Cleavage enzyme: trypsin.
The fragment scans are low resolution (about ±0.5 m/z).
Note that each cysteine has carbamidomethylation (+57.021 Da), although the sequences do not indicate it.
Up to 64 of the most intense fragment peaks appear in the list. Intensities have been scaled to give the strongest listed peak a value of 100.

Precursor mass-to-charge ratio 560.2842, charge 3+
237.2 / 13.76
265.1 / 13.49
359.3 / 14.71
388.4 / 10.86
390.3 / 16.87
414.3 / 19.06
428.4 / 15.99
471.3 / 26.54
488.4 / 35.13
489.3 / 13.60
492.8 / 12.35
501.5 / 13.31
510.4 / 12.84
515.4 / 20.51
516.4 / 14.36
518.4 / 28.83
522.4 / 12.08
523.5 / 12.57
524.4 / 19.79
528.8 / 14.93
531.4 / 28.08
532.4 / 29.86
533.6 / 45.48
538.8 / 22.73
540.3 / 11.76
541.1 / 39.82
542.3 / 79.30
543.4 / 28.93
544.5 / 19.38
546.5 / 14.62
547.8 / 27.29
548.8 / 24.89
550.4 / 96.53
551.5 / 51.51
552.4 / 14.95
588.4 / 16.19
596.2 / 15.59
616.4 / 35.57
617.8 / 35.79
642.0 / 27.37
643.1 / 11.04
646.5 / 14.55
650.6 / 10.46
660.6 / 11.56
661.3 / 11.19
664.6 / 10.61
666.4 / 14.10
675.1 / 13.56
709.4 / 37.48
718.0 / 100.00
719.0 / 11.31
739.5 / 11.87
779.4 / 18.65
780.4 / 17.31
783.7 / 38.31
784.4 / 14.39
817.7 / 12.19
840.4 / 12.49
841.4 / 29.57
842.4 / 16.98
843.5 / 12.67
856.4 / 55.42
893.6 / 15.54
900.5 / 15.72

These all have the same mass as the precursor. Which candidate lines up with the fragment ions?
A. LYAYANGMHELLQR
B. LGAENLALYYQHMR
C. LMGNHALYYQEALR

LMGNHALYYQEALR, labeled C.

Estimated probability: 0.99
Assignments: y12 2+ at 718.0, y13 2+ at 783.7, y5 at 616.4, y4 at 488.4, b9 2+ at 532.4, y6 at 779.4, b8 at 900.5, b10 2+ or a6 at 596.2, y3 at 359.3, y4 M+1 at 489.3